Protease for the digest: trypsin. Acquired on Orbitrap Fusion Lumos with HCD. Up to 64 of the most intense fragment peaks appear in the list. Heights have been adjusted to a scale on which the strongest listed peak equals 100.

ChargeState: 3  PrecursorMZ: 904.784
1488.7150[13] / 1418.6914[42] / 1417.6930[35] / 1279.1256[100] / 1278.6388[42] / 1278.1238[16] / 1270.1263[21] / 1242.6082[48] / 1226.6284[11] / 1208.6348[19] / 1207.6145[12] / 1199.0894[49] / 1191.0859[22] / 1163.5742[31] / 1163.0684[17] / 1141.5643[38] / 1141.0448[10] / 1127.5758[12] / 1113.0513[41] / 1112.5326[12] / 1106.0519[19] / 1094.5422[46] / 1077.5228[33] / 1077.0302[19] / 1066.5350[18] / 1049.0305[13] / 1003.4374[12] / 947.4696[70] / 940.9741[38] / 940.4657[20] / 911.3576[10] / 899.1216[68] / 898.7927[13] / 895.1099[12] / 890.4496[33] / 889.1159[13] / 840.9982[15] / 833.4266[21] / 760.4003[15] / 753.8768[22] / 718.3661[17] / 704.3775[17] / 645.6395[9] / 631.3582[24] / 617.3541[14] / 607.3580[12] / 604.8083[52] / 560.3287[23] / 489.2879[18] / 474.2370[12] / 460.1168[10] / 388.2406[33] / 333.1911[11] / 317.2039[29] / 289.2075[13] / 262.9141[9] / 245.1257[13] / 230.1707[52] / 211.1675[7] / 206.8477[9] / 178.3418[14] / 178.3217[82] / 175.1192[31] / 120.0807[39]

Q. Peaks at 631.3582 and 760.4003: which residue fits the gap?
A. Gap of 129.0421 observed, consistent with residue mass 129.0426 for glutamate (E).

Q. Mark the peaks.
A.
- 175.12: y1
- 333.19: y3
- 631.36: y7
- 760.40: y8
- 604.81: y11²⁺
- 940.47: y18²⁺
- 1077.03: y21²⁺
- 1112.53: y22²⁺
- 1163.07: y23²⁺
- 317.20: b1
- 388.24: b2
- 489.29: b3
- 560.33: b4
- 617.35: b5
- 704.38: b6
- 833.43: b7
- 890.45: b8
- 947.47: b9
- 1094.54: b10
- 1207.61: b11
- 1278.64: b12
- 1141.04: b21²⁺
- 245.13: y2-NH3
- 1417.69: y13-NH3
- 1488.72: y14-NH3
- 289.21: a1
- 898.79: precursor-H2O³⁺
- 899.12: precursor-NH3³⁺
- 120.08: imm. F
- 230.17: cleaved tag
- 940.97: y18²⁺+i
- 1077.52: y21²⁺+i
- 1163.57: y23²⁺+i
- 1418.69: y13-NH3+i

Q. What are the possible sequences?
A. [TMT6plex]-SATAGSEGGFLAPEYREEGAAVASR (confidence 99%)

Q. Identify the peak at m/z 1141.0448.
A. m/z 1141.0448 corresponds to b21²⁺, i.e. the first 21 residues (SATAGSEGGFLAPEYREEGAA), charge 2+.

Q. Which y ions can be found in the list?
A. y1, y3, y7, y8, y11, y18, y21, y22 and y23.